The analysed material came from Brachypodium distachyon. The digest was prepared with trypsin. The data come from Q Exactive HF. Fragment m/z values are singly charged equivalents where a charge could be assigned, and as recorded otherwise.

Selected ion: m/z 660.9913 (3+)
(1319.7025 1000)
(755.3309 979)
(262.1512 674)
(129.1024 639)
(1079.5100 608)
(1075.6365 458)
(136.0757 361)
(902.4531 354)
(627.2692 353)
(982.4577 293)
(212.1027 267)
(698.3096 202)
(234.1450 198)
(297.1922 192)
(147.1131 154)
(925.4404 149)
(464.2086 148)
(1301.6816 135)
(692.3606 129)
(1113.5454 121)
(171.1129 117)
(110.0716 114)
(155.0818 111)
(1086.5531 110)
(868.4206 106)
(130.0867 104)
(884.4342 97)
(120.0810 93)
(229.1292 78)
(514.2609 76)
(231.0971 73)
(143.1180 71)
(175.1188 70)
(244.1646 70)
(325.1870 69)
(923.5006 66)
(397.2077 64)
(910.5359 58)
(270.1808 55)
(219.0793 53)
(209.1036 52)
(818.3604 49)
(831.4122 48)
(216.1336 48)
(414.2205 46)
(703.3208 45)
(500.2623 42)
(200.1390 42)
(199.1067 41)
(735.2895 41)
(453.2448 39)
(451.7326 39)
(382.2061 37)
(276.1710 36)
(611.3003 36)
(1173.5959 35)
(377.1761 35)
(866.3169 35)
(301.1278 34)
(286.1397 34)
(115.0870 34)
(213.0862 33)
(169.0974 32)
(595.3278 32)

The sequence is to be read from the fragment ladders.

Precursor (3+) at m/z 660.9913: neutral mass 1979.952 Da.

Reading from the C-terminal end, the y series starts at water plus a proton (19.018):
y1 175.1188: +156.1010 = R
y2 262.1512: +87.0324 = S
y3 377.1761: +115.0249 = D
y4 464.2086: +87.0325 = S
y5 627.2692: +163.0606 = Y
y6 698.3096: +71.0404 = A
y7 755.3309: +57.0213 = G
y8 868.4206: +113.0897 = L/I
y9 925.4404: +57.0198 = G
y10 982.4577: +57.0173 = G
y11 1079.5100: +97.0523 = P
Taking the last y ion from MH+ leaves 901.45 = a gap, not read here

b ladder (N-terminus first), start = proton (1.007):
b2 200.1390: +199.1317 = a gap that may be A + K (this step gives no order)
b4 500.2623: +300.1233 = a gap that may be H + Y, or N + W (this step gives no order)
b? 831.4122: +331.1499 = a gap, not read here
b? 902.4531: +71.0409 = A
b? 1113.5454: +211.0923 = a gap that may be N + P (this step gives no order)

So far the sequence reads [gap 199.1317][gap 300.1233][gap 331.1499]APGGLGAYSDSR, with masses in place of the unread parts. Each L may be isoleucine.

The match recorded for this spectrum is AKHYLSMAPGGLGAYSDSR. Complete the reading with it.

The gap of 199.1317 is AK, calculated 199.132.
The gap of 300.1233 is HY, calculated 300.122.
The gap of 331.1499 is LSM, calculated 331.157.
The peptide's calculated mass is 1979.952 Da.

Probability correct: 0.98
Peak identities: 110.07: Imm-H | 136.08: Imm-Y | 143.12: int(GL-CO) | 155.08: int(PG) | 169.10: int(AP) | 171.11: int(GL) | 175.12: y1 | 200.14: b2 | 212.10: int(PGG) | 219.08: int(SM) | 262.15: y2 | 301.13: int(HY) | 325.19: int(PGGL) | 377.18: y3 | 382.21: int(PGGLG) | 451.73: b8^2 | 453.24: int(PGGLGA) | 464.21: y4 | 500.26: b4 | 595.33: b5-H2O | 627.27: y5 | 698.31: y6 | 755.33: y7 | 831.41: b7 | 868.42: y8 | 884.43: b8-H2O | 902.45: b8 | 925.44: y9 | 982.46: y10 | 1079.51: y11 | 1113.55: b11